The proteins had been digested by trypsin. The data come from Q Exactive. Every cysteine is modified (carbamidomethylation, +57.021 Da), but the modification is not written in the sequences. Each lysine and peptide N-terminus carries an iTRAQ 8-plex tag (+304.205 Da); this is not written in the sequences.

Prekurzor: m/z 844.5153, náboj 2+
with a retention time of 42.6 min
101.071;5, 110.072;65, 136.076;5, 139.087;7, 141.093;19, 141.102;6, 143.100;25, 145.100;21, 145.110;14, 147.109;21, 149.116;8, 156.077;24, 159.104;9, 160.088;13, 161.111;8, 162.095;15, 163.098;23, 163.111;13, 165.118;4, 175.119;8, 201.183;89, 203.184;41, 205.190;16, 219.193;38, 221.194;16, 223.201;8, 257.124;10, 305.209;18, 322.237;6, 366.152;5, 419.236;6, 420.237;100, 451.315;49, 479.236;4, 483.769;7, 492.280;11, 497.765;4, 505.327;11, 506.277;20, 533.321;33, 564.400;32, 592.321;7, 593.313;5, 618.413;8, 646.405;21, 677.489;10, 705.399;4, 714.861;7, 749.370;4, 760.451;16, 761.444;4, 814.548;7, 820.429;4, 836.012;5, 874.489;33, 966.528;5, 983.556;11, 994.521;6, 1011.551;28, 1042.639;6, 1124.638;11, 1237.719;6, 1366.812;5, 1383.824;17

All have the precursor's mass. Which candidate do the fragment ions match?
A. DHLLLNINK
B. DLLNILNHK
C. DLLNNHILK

It is C, DLLNNHILK.

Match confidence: firm
Explained peaks:
451.315 y1
564.400 y2
677.489 y3
814.548 y4
1042.639 y6
420.237 b1
533.321 b2
646.405 b3
760.451 b4
874.489 b5
1011.551 b6
506.277 b6 2+
1124.638 b7
1237.719 b8
994.521 b6-NH3
497.765 b6-NH3 2+
505.327 a2
618.413 a3
983.556 a6
836.012 precursor-NH3 2+
366.152 int NNH
479.236 int LNNH
110.072 imm(H)
305.209 whole tag